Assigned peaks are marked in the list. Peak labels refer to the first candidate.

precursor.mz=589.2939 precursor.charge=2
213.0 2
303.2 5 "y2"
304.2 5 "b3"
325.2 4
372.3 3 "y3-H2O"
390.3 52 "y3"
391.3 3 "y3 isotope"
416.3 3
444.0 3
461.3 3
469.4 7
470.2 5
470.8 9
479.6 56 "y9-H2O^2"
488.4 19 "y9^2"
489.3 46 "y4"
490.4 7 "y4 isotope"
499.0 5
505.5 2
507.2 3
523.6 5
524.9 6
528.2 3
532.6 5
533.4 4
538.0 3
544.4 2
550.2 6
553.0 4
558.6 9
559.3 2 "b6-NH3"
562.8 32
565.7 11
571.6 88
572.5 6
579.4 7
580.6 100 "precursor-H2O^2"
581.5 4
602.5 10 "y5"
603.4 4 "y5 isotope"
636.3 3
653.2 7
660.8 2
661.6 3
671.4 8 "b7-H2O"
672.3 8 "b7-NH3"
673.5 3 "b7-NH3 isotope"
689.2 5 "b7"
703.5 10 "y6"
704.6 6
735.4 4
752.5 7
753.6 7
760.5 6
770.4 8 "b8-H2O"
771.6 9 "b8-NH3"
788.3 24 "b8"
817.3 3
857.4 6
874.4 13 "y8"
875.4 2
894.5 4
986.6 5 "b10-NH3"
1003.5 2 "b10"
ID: DSTGNTIVSQR
Conf.: 99%
PTMs: none; Molecular formula: C46H80N16O20; Calculated monoisotopic mass: 1176.5735 Da; Mass error: -0.2 ppm; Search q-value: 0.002; From protein: Cytochrome b561 domain-containing protein (M408DRAFT_59344, A0A0C3BGD6); Protein positions: 46-56; Organism: Serendipita vermifera; Precursor neutral mass: 1176.573 Da

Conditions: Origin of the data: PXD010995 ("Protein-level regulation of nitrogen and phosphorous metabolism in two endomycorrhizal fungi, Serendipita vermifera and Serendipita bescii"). The material is from Serendipita vermifera MAFF 305830. Fungal material lysed in SDS buffer, proteins TCA-precipitated, denatured, reduced and trypsin-digested; peptides analysed by two-dimensional LC-MS/MS on an LTQ Orbitrap. Recorded for this sample: method: 2D LC-MS/MS, LTQ Orbitrap. Protease for the digest: trypsin. Fragment masses are of low resolution, good to about 0.5 m/z.